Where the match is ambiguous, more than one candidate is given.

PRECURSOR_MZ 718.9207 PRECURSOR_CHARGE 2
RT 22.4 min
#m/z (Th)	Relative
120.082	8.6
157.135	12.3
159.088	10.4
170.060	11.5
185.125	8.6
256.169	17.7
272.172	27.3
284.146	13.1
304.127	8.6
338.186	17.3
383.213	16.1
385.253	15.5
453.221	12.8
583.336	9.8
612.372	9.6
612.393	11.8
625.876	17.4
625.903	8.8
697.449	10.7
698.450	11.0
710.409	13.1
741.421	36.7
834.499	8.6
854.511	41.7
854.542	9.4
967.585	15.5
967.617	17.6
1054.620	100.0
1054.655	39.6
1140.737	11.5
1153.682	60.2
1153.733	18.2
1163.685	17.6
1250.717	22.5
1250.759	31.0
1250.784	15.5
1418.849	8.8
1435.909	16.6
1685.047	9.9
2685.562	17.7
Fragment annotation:
| m/z | ion |
|---|---|
| 272.172 | y2+ |
| 383.213 | b3+ |
| 385.253 | y3+ |
| 612.393 | y5+ |
| 625.876 | y11++ |
| 710.409 | precursor-NH3++ |
| 741.421 | y6+ |
| 854.511 | y7+ |
| 967.585 | y8+ |
| 1054.620 | y9+ |
| 1153.682 | y10+ |
| 1250.759 | y11+ |
Putative IDs:
- WPVSLLENLLPR (99%)
Modifications: none
Intensity explained: 50%
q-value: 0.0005

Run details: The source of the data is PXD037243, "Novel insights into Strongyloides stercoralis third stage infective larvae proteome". Organism: Strongyloides stercoralis. Protease: trypsin. Data acquired on TripleTOF 5600.